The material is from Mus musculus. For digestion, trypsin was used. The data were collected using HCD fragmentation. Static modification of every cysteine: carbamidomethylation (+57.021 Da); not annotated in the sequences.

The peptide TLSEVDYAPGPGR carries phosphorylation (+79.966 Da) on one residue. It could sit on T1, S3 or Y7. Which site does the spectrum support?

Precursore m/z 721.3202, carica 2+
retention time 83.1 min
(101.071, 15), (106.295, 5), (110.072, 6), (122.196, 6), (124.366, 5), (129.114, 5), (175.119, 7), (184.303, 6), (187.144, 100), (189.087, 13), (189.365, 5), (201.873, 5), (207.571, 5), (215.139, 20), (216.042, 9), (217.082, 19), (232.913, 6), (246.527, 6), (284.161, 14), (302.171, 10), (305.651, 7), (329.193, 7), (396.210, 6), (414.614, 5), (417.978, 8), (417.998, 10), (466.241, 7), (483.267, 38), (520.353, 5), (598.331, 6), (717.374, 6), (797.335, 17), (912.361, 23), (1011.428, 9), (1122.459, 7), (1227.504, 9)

With the modification on Y7 there is a fit to b3 at 302.171, y7 at 797.335 and y8 at 912.361; with it on S3 there is not. b2 at 215.139, y7 at 797.335 and y8 at 912.361: consistent with Y7, not with T1. The modification is placed on Y7, which gives TLSEVDY(ph)APGPGR.

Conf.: 99%
Interpreted peaks: 187.144: a2, 483.267: y5, 912.361: y8, 215.139: b2, 217.082: internal SE, 797.335: y7, 284.161: b3-H2O, 189.087: internal SE-CO, 302.171: b3, 216.042: Imm-Y(ph), 1227.504: y11, 1011.428: y9, 175.119: y1, 466.241: y5-NH3, 329.193: y3, 1122.459: y10-H2O, 129.114: Imm-R